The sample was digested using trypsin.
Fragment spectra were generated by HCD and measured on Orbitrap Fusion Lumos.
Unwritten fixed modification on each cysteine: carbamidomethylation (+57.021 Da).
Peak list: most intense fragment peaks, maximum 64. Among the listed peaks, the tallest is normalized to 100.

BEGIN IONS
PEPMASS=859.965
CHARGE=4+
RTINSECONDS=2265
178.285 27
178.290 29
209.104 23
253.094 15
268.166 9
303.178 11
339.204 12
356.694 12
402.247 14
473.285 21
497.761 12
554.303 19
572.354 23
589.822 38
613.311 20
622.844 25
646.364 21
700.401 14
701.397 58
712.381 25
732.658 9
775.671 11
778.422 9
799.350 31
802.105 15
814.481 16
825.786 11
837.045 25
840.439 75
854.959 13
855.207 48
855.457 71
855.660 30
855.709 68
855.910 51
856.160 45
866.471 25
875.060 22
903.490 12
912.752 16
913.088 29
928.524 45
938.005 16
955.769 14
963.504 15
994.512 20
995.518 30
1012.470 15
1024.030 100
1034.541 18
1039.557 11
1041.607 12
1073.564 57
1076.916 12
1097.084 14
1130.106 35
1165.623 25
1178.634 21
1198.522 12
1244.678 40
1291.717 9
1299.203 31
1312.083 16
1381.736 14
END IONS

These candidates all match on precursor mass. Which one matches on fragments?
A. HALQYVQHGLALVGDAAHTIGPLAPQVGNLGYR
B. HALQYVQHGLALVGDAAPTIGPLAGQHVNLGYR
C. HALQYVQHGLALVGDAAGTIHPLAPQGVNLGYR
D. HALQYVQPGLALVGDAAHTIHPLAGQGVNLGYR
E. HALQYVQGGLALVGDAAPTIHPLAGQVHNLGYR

Pick D, HALQYVQPGLALVGDAAHTIHPLAGQGVNLGYR. How many b and y ions match? 9 for A, 9 for B, 9 for C, 28 for D and 8 for E.

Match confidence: 99%
Peak labels:
- 209.104: b2+
- 268.166: PGL internal
- 339.204: PGLA internal
- 356.694: b6++
- 497.761: b9++
- 554.303: b10++
- 589.822: b11++
- 613.311: b5+
- 622.844: y12++
- 646.364: b12++
- 712.381: b6+
- 778.422: y7+
- 840.439: b7+
- 855.457: parent-H2O++++
- 855.709: parent-NH3++++
- 866.471: y26+++
- 938.005: y18++
- 963.504: y9+
- 994.512: b9+
- 995.518: y19++
- 1024.030: y20++
- 1034.541: y10+
- 1073.564: y21++
- 1076.916: y31+++
- 1097.084: b21++
- 1130.106: y22++
- 1165.623: y23++
- 1178.634: b11+
- 1244.678: y12+
- 1291.717: b12+
- 1299.203: y26++
- 1381.736: y13+